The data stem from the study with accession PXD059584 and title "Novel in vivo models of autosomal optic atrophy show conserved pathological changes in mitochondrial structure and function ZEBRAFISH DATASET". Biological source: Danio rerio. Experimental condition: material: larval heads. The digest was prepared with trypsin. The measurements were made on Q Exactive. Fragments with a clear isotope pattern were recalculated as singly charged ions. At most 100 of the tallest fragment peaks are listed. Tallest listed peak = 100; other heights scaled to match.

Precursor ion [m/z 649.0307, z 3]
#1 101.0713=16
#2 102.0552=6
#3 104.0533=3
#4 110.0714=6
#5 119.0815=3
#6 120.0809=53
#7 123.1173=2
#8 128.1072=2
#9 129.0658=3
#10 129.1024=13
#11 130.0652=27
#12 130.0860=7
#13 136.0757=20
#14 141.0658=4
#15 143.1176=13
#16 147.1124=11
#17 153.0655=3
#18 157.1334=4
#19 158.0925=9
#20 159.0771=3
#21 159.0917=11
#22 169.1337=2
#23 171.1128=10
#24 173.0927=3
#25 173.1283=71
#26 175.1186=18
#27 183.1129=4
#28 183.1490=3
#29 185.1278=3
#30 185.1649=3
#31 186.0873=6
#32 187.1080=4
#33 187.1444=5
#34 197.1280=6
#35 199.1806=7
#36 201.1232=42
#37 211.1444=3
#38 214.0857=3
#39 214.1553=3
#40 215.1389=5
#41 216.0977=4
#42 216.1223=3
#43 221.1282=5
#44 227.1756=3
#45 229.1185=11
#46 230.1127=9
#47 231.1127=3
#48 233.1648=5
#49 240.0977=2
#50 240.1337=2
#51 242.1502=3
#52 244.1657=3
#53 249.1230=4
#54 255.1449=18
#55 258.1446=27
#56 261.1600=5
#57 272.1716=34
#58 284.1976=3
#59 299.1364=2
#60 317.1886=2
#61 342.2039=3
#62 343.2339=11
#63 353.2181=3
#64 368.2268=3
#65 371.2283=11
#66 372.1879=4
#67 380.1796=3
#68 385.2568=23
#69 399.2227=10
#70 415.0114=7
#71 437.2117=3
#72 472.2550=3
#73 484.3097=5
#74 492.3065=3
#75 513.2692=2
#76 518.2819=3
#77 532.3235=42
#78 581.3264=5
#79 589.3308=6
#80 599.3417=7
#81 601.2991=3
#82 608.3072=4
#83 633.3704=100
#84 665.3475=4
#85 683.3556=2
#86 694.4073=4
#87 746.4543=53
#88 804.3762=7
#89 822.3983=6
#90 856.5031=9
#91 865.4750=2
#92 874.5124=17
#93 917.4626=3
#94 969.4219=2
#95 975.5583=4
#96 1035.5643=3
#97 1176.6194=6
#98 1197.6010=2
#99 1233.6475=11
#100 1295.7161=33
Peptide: TVGILDLGGGSTQITFLPR
Chance of being right: 0.99
Mods: none
Calculated mass: 1944.0680 Da
Mass error: +1.2 ppm
Intensity explained: 72%
Source protein: nucleoside diphosphate phosphatase (entpd5a, E7F8A7)
Order not fixed by the main ion series: T1-V2, G8-S11
Ions assigned: 175.1186 [y1], 272.1716 [y2], 385.2568 [y3], 532.3235 [y4], 633.3704 [y5], 317.1886 [y5²⁺], 746.4543 [y6], 874.5124 [y7], 975.5583 [y8], 1233.6475 [y12], 201.1232 [b2], 258.1446 [b3], 371.2283 [b4], 484.3097 [b5], 599.3417 [b6], 158.0925 [y1-NH3], 255.1449 [y2-NH3], 368.2268 [y3-NH3], 856.5031 [y7-H2O], 183.1129 [b2-H2O], 240.1337 [b3-H2O], 353.2181 [b4-H2O], 581.3264 [b6-H2O], 694.4073 [b7-H2O], 865.4750 [b10-H2O], 173.1283 [a2], 343.2339 [a4], 143.1176 [int(GI-CO)], 171.1128 [int(GI)], 183.1490 [int(LP-CO)], 187.1444 [int(IT-CO)], 197.1280 [int(IT-H2O)], 199.1806 [int(IL-CO)], 211.1444 [int(LP)], 214.1553 [int(QI-CO)], 215.1389 [int(IT)], 221.1282 [int(TF-CO)], 227.1756 [int(IL)], 229.1185 [int(LD)], 230.1127 [int(TQ)], 231.1127 [int(TF-H2O)], 233.1648 [int(FL-CO)], 242.1502 [int(QI)], 249.1230 [int(TF)], 261.1600 [int(FL)], 284.1976 [int(GIL)], 342.2039 [int(ILD)], 399.2227 [int(GILD)], 101.0713 [imm Q], 120.0809 [imm F]